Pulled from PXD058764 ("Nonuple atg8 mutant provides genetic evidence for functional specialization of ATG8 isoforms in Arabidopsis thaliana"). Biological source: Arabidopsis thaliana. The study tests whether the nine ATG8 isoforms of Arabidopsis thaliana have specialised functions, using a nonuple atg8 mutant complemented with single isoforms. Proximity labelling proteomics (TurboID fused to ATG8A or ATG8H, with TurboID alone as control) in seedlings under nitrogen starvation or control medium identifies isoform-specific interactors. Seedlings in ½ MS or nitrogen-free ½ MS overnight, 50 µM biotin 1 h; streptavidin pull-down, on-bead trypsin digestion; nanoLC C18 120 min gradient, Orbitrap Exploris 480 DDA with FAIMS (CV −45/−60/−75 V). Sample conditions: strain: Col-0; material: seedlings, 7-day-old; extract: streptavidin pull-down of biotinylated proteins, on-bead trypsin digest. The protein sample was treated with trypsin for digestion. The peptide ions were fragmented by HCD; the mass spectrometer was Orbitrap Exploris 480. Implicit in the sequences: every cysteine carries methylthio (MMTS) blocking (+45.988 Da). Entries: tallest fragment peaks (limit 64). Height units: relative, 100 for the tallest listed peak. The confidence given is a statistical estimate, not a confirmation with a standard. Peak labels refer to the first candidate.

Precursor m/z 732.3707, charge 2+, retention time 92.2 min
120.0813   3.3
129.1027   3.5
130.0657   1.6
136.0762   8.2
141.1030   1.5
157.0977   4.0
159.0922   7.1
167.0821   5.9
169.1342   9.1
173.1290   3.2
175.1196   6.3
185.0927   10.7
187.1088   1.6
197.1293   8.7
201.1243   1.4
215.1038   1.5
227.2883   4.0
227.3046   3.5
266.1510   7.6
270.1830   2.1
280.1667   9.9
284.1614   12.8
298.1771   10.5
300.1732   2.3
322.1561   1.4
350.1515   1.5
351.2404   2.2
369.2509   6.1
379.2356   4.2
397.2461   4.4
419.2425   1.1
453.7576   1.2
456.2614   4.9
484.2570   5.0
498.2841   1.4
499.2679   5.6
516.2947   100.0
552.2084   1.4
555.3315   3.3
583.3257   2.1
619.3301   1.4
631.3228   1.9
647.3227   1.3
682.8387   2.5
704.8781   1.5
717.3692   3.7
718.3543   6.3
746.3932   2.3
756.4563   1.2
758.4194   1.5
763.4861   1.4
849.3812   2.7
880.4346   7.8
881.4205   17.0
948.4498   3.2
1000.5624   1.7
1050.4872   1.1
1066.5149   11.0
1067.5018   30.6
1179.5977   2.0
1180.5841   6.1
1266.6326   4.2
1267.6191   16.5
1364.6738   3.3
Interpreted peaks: 175.12 is y1 | 419.24 is y3 | 516.29 is y4 | 631.32 is y5 | 718.35 is y6 | 881.42 is y7 | 1067.50 is y8 | 1180.58 is y9 | 1267.62 is y10 | 1364.67 is y11 | 682.84 is y11^2 | 197.13 is b2 | 284.16 is b3 | 397.25 is b4 | 583.33 is b5 | 746.39 is b6 | 948.45 is b8 | 498.28 is y4-H2O | 499.27 is y4-NH3 | 266.15 is b3-H2O | 379.24 is b4-H2O | 169.13 is a2 | 369.25 is a4 | 555.33 is a5 | 157.10 is int. PS-CO | 167.08 is int. PS-H2O | 173.13 is int. SI-CO | 185.09 is int. PS | 201.12 is int. SI | 280.17 is int. PSI-H2O | 298.18 is int. PSI | 300.17 is int. IW | 322.16 is int. WY-CO | 350.15 is int. WY | 484.26 is int. PSIW | 552.21 is int. WYSN[Deamidated] | 647.32 is int. PSIWY | 120.08 is imm(F) | 136.08 is imm(Y) | 159.09 is imm(W)
Likeliest peptide: VPSIWYSN[Deamidated]PPFR 0.99
PTMs: deamidation on N8
Theoretical neutral mass: 1462.7245 Da
Precursor error: +1.6 ppm
Backbone bonds with an ion: 10 of 11
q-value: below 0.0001
Precursor neutral mass: 1462.727 Da
Order not fixed by the main ion series: P10-F11